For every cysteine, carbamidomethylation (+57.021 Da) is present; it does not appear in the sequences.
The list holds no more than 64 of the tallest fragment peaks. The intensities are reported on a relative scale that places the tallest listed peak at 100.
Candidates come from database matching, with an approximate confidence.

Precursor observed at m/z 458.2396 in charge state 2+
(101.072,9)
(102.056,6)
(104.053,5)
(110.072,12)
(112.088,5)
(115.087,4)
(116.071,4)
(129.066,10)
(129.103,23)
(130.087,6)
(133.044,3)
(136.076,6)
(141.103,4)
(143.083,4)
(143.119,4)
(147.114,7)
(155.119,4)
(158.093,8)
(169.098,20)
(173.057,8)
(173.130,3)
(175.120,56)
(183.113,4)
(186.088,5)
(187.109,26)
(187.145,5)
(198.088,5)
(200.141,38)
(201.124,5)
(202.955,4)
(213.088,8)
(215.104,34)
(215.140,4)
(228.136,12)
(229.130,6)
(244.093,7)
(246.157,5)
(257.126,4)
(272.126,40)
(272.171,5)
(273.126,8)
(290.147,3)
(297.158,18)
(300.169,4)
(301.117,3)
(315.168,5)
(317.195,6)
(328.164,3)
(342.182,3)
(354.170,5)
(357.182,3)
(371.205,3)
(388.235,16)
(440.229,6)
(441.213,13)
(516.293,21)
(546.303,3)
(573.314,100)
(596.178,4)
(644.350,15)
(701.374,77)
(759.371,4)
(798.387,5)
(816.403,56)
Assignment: VDGAGGAAAAR
Estimated probability: 99%
Could also be: none close
Monoisotopic mass: 914.4570 Da
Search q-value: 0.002
Source protein: Dynein light intermediate chain (A0A8R2MBB8)
Position in protein: 429-439
Species: Bombyx mori
Observed mass: 914.465 Da
Peaks accounted for:
m/z 101.072: internal GA-CO
m/z 112.088: R-NH3 immonium
m/z 115.087: internal AA-CO
m/z 129.066: internal GA
m/z 143.083: internal AA
m/z 158.093: y1-NH3
m/z 173.057: internal DG
m/z 175.120: y1
m/z 186.088: internal GAG
m/z 187.109: a2
m/z 215.104: b2
m/z 229.130: y2-NH3
m/z 244.093: internal DGA
m/z 246.157: y2
m/z 257.126: internal AGGA
m/z 272.126: b3
m/z 300.169: y3-NH3
m/z 301.117: internal DGAG
m/z 317.195: y3
m/z 371.205: y4-NH3
m/z 388.235: y4
m/z 516.293: y6
m/z 573.314: y7
m/z 644.350: y8
m/z 701.374: y9
m/z 798.387: y10-H2O
m/z 816.403: y10

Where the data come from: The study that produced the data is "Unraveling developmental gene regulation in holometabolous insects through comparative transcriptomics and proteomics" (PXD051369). Material from Bombyx mori was analysed. The digestion used trypsin. Note that the data were acquired on Orbitrap Exploris 480 with HCD fragmentation.